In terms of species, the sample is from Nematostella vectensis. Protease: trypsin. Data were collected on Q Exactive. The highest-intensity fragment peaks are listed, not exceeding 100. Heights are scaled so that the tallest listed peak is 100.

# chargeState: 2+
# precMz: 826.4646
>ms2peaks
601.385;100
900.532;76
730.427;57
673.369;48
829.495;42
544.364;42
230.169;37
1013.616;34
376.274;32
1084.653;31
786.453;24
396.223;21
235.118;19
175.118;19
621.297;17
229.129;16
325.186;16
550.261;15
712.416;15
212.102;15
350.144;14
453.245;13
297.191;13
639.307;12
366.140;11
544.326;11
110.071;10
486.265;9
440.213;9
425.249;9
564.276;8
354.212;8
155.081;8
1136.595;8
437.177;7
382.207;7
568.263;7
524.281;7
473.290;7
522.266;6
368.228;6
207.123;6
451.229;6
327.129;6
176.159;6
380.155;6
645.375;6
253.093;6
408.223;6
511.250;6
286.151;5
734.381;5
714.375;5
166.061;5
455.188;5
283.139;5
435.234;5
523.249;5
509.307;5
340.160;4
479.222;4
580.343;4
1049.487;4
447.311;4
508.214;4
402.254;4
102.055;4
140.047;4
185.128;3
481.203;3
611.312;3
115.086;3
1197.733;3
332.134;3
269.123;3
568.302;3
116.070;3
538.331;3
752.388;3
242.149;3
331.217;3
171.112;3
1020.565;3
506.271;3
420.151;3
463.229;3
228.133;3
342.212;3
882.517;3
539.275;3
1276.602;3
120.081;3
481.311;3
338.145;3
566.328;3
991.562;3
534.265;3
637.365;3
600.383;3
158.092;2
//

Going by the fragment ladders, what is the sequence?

The precursor, m/z 826.4646 with charge state 2+, has neutral mass 1650.915 Da.

Here is the y series, read from the C-terminus and starting from water plus a proton (19.018):
y1 376.274: +357.256 = K(+229.16)
y2 447.311: +71.037 = A
y3 544.364: +97.053 = P
y4 601.385: +57.021 = G
y5 730.427: +129.042 = E
y6 829.495: +99.068 = V
y7 900.532: +71.037 = A
y8 1013.616: +113.084 = L/I
y9 1084.653: +71.037 = A
y10 1197.733: +113.080 = L/I
Intact peptide (MH+) less the final y ion: 454.19 = an open gap

b-ion series, N-terminus onward, starting at 1.007 (a proton):
b 455.188: +454.181 = an open gap
b 639.307: +184.119 = tentatively A + L/I, order unknown
b 752.388: +113.081 = L/I

Putting the steps together: [454.181 Da]LALAVEGPAK(tmt). This is not a full sequence. L stands for leucine or isoleucine, which have the same mass.

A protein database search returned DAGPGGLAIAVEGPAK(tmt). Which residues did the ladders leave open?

Gap 454.181 -> DAGPGG (454.181)
Calculated mass 1650.914 Da; observed 1650.915 Da.

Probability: 99%
Peak identities: 376.27 [y1]; 447.31 [y2]; 544.36 [y3]; 601.39 [y4]; 730.43 [y5]; 829.50 [y6]; 900.53 [y7]; 1013.62 [y8]; 1084.65 [y9]; 1197.73 [y10]; 455.19 [b6]; 639.31 [b8]; 752.39 [b9]; 712.42 [y5-H2O]; 882.52 [y7-H2O]; 380.16 [b5-H2O]; 437.18 [b6-H2O]; 550.26 [b7-H2O]; 621.30 [b8-H2O]; 734.38 [b9-H2O]; 611.31 [a8]; 155.08 [internal GP]; 171.11 [internal GL]; 185.13 [internal LA]; 212.10 [internal GPG]; 228.13 [internal GGL]; 242.15 [internal GLA]; 269.12 [internal GPGG]; 283.14 [internal AGPG]; 325.19 [internal PGGL]; 396.22 [internal PGGLA]; 509.31 [internal PGGLAI]; 102.06 [immonium E]; 230.17 [cleaved tag]